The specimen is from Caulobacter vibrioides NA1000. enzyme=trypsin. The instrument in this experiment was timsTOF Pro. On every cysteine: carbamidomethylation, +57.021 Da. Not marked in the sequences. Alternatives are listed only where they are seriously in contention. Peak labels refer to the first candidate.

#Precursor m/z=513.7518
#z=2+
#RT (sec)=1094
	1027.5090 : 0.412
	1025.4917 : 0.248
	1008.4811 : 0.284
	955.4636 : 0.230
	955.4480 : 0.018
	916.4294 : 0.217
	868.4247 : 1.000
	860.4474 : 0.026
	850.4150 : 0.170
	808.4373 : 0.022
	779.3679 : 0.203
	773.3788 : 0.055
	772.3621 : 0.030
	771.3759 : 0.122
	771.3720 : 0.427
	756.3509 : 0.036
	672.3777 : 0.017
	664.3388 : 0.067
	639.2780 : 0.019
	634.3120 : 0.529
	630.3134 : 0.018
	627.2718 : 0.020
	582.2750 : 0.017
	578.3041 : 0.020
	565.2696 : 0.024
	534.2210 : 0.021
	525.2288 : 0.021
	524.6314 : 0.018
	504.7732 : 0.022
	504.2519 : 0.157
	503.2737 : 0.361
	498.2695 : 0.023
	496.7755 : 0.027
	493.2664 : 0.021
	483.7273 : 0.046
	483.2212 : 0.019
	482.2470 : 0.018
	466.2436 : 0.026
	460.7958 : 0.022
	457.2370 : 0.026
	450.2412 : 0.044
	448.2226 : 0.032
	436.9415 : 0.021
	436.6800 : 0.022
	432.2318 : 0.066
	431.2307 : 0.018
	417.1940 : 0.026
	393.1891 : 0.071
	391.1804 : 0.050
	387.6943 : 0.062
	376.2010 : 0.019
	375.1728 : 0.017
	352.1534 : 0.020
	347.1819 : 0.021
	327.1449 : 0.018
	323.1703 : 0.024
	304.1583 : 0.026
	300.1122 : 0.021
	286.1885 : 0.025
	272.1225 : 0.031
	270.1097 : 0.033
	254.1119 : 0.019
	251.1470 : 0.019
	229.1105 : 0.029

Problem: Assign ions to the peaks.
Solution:
- 432.2318: y3
- 503.2737: y4
- 634.3120: y5
- 771.3720: y6
- 868.4247: y7
- 955.4636: y8
- 393.1891: b4
- 375.1728: b4-H2O

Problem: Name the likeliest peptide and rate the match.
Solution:
1) ASPHMAAWR | 0.99

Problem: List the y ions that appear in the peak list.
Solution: y3, y4, y5, y6, y7 and y8.